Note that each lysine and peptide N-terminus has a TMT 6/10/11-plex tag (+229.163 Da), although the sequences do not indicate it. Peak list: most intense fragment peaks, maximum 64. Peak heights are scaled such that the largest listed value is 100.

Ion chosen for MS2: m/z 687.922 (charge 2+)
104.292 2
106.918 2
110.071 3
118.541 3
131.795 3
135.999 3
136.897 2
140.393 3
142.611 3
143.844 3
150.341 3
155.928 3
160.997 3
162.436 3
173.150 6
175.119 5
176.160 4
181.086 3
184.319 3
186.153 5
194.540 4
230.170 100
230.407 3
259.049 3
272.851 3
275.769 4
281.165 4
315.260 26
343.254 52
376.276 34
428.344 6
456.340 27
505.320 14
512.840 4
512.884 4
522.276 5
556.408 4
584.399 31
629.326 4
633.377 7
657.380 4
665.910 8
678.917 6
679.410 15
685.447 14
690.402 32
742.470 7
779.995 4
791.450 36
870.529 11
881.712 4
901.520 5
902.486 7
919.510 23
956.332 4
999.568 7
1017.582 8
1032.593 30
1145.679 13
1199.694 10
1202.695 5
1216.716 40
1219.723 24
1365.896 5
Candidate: LLQTGQEK
Probability: 99%
Alternatives: none
PTMs: only the fixed ones
Molecular formula: C55[13C]8H109N13[15N]2O18
Share of listed intensity explained: 67%
Order not shown by the fragments: none
Interpreted peaks: 230.170 [whole tag]; 315.260 [a1]; 343.254 [b1]; 376.276 [y1]; 428.344 [a2]; 456.340 [b2]; 505.320 [y2]; 556.408 [a3]; 584.399 [b3]; 633.377 [y3]; 678.917 [precursor-H2O++]; 679.410 [precursor-NH3++]; 685.447 [b4]; 690.402 [y4]; 742.470 [b5]; 791.450 [y5]; 870.529 [b6]; 902.486 [y6-NH3]; 919.510 [y6]; 999.568 [b7]; 1032.593 [y7]

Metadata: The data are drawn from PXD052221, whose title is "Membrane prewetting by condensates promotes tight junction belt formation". Sample: Canis lupus familiaris. Conditions of this sample: strain: MDCK-II. Protein digestion was performed with trypsin. The peptides were measured on Orbitrap Fusion Lumos.